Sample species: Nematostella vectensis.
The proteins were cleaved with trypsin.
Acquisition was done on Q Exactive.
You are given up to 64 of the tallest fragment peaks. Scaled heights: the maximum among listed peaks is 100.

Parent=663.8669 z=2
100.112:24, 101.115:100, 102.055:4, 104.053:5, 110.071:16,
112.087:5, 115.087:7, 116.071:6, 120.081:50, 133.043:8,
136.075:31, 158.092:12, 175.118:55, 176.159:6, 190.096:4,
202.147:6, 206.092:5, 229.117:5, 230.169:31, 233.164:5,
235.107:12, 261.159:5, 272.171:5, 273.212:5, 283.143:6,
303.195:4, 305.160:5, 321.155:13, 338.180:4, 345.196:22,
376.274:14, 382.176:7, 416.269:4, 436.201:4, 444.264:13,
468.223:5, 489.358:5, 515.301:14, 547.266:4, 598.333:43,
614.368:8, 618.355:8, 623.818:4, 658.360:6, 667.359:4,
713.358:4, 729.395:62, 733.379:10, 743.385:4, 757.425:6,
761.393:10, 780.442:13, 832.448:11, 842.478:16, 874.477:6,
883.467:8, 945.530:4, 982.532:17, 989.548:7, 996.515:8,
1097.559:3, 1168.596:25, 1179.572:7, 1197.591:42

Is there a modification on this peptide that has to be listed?
Yes. What should be reported: a TMT 6/10/11-plex tag on the N-terminus.

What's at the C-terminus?
R, arginine.

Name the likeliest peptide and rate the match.
[TMT6plex]-DVAVDIFYR
Estimated confidence: 0.99

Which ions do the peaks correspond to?
729.395 is b5; 175.118 is y1; 120.081 is F immonium; 598.333 is y4; 230.169 is tag ion; 136.075 is Y immonium; 345.196 is b1; 982.532 is y8; 842.478 is b6; 515.301 is b3; 321.155 is y2-NH3; 444.264 is b2; 158.092 is y1-NH3; 883.467 is y7; 614.368 is b4; 989.548 is b7; 233.164 is int IF-CO; 261.159 is int IF; 229.117 is int DI; 468.223 is y3-NH3; 112.087 is R-NH3 immonium; 416.269 is a2; 338.180 is y2; 713.358 is y5

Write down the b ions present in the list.
b1, b2, b3, b4, b5, b6 and b7.

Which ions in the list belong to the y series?
y1, y2, y4, y5, y7 and y8.

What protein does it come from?
Pesticin C-terminal domain-containing protein (NEMVEDRAFT_v1g196964, A7RGW1), residues 758 to 766.

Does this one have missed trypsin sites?
Missed sites: 0.